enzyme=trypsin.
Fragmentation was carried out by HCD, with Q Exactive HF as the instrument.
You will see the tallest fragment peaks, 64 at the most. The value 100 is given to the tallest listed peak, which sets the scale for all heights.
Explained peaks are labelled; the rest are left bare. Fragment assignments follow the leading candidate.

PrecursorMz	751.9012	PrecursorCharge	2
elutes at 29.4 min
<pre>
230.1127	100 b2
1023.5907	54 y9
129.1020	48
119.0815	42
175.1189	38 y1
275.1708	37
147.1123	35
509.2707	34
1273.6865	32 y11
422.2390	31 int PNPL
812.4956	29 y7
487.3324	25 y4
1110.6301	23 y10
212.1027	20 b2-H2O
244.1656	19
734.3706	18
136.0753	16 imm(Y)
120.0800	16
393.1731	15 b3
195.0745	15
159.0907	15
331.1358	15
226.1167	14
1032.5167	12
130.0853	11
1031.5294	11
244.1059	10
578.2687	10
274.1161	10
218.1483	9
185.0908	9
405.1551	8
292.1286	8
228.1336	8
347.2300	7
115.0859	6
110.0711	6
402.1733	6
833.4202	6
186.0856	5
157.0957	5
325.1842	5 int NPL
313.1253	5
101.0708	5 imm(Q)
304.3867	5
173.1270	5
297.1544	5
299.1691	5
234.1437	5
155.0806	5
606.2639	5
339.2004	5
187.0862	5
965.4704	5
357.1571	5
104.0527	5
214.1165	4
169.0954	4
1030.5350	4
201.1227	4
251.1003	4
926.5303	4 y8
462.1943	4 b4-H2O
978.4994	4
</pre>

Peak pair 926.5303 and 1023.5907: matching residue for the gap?
With a residue mass of 97.0528, proline (P) matches the gap of 97.0604.

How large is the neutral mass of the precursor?
1501.788 Da, from (m/z − 1.00728) × 2.

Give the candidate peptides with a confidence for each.
TQYSPNPLDKIAR (0.99)

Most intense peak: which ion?
The peak at m/z 230.1127 is the ion b2, which here means the first 2 residues (TQ), charge 1+.

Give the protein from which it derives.
Apple domain-containing protein (PCOR1329_LOCUS72129, A0ABN9X3L7, Prorocentrum cordatum), residues 600 to 612.